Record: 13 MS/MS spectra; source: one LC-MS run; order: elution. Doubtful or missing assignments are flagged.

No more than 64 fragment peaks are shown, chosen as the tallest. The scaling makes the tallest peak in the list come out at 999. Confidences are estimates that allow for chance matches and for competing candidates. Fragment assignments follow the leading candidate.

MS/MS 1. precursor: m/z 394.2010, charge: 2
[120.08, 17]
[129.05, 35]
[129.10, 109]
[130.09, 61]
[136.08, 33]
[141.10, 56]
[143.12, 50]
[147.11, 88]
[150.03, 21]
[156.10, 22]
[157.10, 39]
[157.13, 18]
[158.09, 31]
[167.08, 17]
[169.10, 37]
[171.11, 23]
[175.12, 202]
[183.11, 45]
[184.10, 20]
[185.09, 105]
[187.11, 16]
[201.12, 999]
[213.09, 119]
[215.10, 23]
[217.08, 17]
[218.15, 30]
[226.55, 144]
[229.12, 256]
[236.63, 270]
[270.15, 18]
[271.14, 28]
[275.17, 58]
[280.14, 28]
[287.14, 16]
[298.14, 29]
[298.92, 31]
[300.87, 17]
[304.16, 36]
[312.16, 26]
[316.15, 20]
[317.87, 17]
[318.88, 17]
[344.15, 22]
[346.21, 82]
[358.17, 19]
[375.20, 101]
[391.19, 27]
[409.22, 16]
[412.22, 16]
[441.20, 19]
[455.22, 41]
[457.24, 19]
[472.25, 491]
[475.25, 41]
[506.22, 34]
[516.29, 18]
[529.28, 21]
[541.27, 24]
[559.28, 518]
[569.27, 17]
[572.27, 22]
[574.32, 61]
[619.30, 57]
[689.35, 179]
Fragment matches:
  201.12 a(2)
  559.28 y(5)
  472.25 y(4)
  236.63 y(4) 2+
  229.12 b(2)
  175.12 y(1)
  185.09 int(SP)
  375.20 y(3)
  141.10 int(PA-CO)
  455.22 y(4)-NH3
  157.10 int(SP-CO)
  169.10 int(PA)
  304.16 y(2)
  158.09 y(1)-NH3
  298.14 b(3)-H2O
  271.14 y(5)-H2O 2+
  280.14 y(5) 2+
  541.27 y(5)-H2O
  316.15 b(3)
  358.17 y(3)-NH3
  167.08 int(SP-H2O)
  287.14 y(2)-NH3
Sequence: DLSPAER
How sure: 75%
Other possibilities: something unlisted, probability 25%
Precursor neutral mass: 786.387 Da

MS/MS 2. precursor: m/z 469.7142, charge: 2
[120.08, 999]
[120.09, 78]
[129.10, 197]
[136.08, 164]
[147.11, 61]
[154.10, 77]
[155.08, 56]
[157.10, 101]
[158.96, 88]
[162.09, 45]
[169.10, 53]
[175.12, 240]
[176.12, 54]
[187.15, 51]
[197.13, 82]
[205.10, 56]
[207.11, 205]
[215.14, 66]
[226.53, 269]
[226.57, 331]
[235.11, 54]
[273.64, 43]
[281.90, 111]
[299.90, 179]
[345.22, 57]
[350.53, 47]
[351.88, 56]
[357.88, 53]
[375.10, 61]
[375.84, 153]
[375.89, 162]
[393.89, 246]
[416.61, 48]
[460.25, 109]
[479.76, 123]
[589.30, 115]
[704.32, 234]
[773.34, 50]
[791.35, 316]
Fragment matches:
  120.08 immonium F
  791.35 y(7)
  175.12 y(1)
  704.32 y(6)
  207.11 a(2)
  589.30 y(5)
  235.11 b(2)
  176.12 y(1) iso1
  773.34 y(7)-H2O
Sequence: FSDADLDR
How sure: 75%
Other possibilities: something unlisted, probability 25%
Precursor neutral mass: 937.414 Da

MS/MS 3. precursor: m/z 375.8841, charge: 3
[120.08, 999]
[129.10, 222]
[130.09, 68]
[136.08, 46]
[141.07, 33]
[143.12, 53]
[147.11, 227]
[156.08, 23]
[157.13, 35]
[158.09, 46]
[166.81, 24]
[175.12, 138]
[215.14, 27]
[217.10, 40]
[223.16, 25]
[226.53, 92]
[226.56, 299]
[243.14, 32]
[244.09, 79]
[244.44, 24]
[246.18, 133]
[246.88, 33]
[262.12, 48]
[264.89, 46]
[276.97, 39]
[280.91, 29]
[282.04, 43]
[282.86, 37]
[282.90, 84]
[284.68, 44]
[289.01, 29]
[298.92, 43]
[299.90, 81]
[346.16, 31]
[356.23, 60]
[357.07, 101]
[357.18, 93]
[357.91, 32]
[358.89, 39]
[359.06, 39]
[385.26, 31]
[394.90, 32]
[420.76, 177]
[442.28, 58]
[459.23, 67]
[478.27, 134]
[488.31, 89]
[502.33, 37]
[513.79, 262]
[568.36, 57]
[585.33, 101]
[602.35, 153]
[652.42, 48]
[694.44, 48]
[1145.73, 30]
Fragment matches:
  513.79 y(9) 2+
  420.76 y(7) 2+
  175.12 y(1)
  478.27 y(8) 2+
  356.23 y(6) 2+
  143.12 a(2)
  694.44 y(6)-NH3
  158.09 y(1)-NH3
  385.26 y(3)
Sequence: VADEGRLPIR
How sure: 98%
Other possibilities: none found
Modifications: none
Calculated monoisotopic mass: 1124.6302 Da
Bonds covered: 6 of 9
Precursor neutral mass: 1124.630 Da

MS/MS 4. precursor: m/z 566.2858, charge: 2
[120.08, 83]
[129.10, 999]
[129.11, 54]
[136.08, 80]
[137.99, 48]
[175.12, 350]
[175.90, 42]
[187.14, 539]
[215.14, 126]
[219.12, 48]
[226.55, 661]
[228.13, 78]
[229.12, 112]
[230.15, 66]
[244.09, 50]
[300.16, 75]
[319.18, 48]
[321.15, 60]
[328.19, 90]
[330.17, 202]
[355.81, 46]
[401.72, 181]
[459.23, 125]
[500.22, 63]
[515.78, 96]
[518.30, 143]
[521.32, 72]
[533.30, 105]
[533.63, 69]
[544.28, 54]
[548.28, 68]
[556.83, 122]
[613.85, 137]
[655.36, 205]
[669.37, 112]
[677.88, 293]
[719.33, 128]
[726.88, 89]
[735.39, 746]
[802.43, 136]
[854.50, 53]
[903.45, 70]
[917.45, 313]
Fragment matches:
  175.12 y(1)
  719.33 y(6)
  229.12 b(2)
  300.16 b(3)
  903.45 y(8)
  129.11 immonium R
Sequence: LDAIEDTQAR
How sure: 55%
Other possibilities: something unlisted, probability 45%
Precursor neutral mass: 1130.557 Da

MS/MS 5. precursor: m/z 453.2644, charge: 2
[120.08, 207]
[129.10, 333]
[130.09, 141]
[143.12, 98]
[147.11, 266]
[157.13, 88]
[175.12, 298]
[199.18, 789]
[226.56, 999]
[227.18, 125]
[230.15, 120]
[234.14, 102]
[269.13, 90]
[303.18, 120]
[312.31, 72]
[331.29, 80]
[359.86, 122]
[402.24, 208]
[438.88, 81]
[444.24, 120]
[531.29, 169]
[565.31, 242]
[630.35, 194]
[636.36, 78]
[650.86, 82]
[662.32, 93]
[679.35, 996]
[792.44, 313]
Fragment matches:
  679.35 y(5)
  199.18 a(2)
  792.44 y(6)
  175.12 y(1)
  565.31 y(4)
  402.24 y(3)
  227.18 b(2)
  303.18 y(2)
  662.32 y(5)-NH3
Sequence: LLNYVQR
How sure: 98%
Other possibilities: none found
Modifications: none
Calculated monoisotopic mass: 904.5131 Da
Bonds covered: 6 of 6
Precursor neutral mass: 904.514 Da

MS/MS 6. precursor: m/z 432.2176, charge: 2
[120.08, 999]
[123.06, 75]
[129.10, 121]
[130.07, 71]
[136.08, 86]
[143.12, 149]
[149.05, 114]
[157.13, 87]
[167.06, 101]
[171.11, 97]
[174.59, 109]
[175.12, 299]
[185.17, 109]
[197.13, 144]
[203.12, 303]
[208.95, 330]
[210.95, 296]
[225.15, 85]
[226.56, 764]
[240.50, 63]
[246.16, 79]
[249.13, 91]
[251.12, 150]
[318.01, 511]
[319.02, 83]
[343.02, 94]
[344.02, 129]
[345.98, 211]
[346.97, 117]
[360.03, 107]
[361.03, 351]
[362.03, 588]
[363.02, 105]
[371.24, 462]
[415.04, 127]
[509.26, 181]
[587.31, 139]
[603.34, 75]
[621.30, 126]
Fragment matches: no ion series assigned
Sequence: no reliable match
Precursor neutral mass: 862.421 Da

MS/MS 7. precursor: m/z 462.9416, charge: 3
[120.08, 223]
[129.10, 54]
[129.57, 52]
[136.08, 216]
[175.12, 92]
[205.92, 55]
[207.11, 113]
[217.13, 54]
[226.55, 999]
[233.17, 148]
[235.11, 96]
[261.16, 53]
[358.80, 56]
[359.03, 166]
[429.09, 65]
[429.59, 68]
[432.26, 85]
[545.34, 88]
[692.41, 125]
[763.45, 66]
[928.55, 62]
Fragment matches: no ion series assigned
Sequence: unidentified
Precursor neutral mass: 1385.803 Da

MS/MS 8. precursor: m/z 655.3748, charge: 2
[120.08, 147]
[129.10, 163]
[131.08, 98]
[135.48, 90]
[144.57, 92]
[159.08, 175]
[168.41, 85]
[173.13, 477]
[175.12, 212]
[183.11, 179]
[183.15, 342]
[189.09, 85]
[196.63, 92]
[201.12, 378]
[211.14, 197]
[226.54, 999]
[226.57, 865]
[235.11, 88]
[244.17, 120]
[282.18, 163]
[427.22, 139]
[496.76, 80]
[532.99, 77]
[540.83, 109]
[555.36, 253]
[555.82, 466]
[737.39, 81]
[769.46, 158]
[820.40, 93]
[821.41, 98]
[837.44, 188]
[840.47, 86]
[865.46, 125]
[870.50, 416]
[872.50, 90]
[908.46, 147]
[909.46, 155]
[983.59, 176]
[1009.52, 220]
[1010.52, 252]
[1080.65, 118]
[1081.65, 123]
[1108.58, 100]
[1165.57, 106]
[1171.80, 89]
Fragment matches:
  870.50 y(8)
  555.36 y(5)
  175.12 y(1)
  983.59 y(9)
  159.08 b(2)
  282.18 int(APL)
  769.46 y(7)
  909.46 b(10)
  427.22 int(PLTD)
  1081.65 y(10) iso1
  1080.65 y(10)
  540.83 y(10) 2+
  131.08 a(2)
  737.39 b(8)-H2O
Sequence: TGAPLTDVPGLIR
How sure: 95%
Other possibilities: none found
Modifications: none
Calculated monoisotopic mass: 1308.7402 Da
Bonds covered: 8 of 12
Precursor neutral mass: 1308.735 Da

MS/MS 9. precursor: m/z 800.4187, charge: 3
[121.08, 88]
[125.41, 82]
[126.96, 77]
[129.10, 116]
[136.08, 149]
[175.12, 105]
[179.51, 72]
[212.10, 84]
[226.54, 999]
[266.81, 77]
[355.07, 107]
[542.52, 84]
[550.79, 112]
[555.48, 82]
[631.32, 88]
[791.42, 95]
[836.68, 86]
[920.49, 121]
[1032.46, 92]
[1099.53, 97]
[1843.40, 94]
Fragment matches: no ion series assigned
Sequence: unknown
Precursor neutral mass: 2398.234 Da

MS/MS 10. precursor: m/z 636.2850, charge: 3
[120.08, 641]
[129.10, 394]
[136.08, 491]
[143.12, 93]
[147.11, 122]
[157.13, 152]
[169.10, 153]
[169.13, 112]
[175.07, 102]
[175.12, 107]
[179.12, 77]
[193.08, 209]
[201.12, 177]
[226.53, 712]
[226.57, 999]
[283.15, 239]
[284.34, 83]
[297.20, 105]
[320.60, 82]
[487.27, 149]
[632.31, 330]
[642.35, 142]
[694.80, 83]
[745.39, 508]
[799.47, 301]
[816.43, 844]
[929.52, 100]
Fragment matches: no ion series assigned
Sequence: unassigned
Precursor neutral mass: 1905.833 Da

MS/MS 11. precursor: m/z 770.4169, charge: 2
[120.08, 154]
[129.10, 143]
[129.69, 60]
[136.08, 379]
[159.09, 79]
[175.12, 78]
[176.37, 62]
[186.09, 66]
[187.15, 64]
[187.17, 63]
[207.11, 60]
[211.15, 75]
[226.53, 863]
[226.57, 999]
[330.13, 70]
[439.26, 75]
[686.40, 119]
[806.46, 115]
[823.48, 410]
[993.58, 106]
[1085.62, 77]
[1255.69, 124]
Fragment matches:
  823.48 y(7)
  120.08 immonium F
  1255.69 y(11)
  806.46 y(7)-NH3
  993.58 y(9)
  175.12 y(1)
  186.09 b(2)
Sequence: NAVDFGIPLLNNPR
How sure: 65%
Other possibilities: NAVDFGLPLLNNPR, probability 20%
The sequence fits with Ile and with Leu.
Precursor neutral mass: 1538.819 Da

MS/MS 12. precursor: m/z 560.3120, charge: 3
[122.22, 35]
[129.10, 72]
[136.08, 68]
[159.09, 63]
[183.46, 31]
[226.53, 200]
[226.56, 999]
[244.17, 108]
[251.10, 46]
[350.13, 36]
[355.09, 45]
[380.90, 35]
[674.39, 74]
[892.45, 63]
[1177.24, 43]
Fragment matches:
  244.17 y(2)
  674.39 b(6)
  129.10 y(1)-H2O
  136.08 immonium Y
  892.45 y(7)
  159.09 immonium W
Sequence: IKGFDLLADYLWPK
How sure: 60%
Other possibilities: something unlisted, probability 40%
Precursor neutral mass: 1677.914 Da

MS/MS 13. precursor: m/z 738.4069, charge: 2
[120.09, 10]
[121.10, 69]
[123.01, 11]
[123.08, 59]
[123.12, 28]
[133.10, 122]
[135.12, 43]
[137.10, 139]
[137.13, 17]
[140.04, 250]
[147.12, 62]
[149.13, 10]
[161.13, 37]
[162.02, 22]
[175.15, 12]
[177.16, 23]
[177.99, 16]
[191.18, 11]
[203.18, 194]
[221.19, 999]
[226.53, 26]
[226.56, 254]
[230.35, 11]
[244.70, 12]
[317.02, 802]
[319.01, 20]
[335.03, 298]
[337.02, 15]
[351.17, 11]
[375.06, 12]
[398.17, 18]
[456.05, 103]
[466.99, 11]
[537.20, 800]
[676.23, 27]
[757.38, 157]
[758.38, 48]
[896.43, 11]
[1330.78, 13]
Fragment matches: no ion series assigned
Sequence: unknown
Precursor neutral mass: 1474.799 Da

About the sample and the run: Sample species: Fomitopsis pinicola. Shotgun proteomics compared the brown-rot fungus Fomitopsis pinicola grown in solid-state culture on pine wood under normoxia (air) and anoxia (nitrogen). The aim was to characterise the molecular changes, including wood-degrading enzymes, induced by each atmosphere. The digesting enzyme was trypsin. Acquisition was done on Orbitrap Exploris 480.